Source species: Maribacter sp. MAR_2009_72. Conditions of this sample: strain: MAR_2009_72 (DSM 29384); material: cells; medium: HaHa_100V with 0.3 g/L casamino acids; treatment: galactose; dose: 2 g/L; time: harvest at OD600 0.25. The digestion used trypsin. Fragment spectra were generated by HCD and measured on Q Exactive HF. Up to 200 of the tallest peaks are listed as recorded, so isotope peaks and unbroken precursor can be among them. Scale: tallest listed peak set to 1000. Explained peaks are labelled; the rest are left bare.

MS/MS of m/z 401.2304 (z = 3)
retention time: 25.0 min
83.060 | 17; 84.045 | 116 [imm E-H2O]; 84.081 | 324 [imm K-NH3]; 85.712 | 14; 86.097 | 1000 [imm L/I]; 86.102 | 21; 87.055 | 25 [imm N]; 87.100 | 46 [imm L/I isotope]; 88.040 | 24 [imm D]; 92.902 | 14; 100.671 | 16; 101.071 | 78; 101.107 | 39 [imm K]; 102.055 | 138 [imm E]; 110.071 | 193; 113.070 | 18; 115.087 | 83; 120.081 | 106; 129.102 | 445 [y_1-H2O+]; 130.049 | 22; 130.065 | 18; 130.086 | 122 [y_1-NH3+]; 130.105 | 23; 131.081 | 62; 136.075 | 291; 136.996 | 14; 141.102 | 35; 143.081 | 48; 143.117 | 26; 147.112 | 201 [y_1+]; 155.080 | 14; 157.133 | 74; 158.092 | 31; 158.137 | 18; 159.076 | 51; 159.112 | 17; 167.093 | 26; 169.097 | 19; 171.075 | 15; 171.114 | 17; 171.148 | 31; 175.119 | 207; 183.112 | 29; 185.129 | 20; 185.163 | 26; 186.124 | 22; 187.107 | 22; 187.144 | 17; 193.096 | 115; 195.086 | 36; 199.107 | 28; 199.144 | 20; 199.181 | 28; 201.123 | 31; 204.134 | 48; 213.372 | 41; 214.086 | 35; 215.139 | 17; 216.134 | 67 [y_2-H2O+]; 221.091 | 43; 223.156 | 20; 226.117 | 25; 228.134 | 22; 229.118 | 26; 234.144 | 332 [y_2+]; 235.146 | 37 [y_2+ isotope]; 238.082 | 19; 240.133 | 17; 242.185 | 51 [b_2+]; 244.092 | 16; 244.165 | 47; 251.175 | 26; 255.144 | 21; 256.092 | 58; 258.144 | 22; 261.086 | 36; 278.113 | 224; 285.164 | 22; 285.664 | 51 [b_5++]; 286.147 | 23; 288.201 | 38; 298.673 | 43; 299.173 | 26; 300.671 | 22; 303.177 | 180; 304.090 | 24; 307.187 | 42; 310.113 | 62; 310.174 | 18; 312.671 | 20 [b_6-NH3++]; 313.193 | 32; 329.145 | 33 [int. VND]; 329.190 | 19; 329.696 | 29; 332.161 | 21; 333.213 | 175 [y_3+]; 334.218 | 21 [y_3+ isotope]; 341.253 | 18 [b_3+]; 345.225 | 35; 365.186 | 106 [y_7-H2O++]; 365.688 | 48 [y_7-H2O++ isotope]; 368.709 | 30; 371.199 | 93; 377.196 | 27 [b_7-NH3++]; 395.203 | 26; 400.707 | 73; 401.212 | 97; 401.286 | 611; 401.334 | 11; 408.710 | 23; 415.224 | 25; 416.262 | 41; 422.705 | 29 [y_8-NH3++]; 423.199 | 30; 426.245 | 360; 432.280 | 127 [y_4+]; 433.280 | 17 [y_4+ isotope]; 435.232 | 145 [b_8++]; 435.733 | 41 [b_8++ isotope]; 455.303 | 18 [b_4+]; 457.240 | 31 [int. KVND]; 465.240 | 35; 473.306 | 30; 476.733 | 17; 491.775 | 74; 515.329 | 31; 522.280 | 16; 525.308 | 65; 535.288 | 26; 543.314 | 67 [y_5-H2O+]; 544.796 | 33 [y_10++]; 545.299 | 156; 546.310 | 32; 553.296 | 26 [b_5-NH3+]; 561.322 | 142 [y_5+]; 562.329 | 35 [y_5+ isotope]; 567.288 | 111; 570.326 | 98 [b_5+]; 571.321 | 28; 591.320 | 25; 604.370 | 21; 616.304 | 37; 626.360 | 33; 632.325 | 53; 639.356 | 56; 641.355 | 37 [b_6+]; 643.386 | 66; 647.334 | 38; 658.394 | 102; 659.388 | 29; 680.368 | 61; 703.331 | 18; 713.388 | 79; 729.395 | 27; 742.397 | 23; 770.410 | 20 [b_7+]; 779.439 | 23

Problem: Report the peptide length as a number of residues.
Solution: 11 residues in total.

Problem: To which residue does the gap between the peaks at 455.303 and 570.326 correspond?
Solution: For a gap of 115.023, the match is aspartate (D), with residue mass 115.027.

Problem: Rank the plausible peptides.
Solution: LKVNDAEVVSK - 0.99

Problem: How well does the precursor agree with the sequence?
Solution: The theoretical m/z is 401.2311, which gives an error of -1.7 ppm.

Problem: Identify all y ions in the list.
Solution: y1, y2, y3, y4, y5 and y10.

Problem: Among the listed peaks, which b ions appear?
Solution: b2, b3, b4, b5, b6, b7 and b8.

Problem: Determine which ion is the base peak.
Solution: The peak at m/z 86.097 is the ion imm L/I, which here means the immonium ion of leucine or isoleucine.